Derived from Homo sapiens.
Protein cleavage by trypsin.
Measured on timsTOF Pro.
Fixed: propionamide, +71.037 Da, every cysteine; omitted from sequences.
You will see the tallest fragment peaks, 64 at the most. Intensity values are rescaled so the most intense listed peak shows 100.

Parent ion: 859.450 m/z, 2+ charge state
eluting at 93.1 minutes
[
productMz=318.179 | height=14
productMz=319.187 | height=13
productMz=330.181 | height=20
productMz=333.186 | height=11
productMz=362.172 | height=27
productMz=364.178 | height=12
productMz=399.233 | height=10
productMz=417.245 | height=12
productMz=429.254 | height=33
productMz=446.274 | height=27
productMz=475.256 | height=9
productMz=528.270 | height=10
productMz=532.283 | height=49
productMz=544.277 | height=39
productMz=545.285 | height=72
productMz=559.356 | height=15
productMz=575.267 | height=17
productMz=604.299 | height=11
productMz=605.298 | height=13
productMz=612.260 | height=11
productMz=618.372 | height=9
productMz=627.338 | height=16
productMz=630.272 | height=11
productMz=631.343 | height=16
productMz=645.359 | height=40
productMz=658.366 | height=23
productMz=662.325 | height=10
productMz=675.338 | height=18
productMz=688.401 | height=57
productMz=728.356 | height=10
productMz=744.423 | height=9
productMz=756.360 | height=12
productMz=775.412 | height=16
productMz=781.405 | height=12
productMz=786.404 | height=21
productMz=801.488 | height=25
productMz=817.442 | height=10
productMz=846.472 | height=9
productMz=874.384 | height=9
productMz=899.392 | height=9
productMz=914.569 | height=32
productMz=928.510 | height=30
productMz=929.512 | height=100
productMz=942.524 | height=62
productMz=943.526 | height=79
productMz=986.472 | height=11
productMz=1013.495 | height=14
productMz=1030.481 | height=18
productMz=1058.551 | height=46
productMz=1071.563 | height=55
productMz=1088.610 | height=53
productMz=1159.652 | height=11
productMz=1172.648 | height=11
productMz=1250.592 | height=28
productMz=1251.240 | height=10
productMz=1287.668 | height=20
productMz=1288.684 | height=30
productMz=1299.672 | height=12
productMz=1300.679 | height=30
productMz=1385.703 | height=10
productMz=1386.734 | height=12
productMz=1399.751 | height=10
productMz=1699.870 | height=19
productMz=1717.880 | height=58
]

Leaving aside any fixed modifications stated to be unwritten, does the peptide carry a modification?
No.

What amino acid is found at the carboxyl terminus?
R = arginine.

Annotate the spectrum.
333.186 is y(3); 429.254 is y(4)-NH3; 446.274 is y(4); 559.356 is y(5); 612.260 is b(7)-H2O; 630.272 is b(7); 688.401 is y(6); 781.405 is y(14)++; 801.488 is y(7); 899.392 is b(9)-H2O; 914.569 is y(8); 1030.481 is b(10); 1088.610 is y(9); 1159.652 is y(10); 1288.684 is y(11); 1385.703 is b(13); 1717.880 is precursor

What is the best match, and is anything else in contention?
{"GVGTDEACLIEILASR": 0.99}

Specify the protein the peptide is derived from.
Annexin A11 (ANXA11, P50995), residues 287 to 302.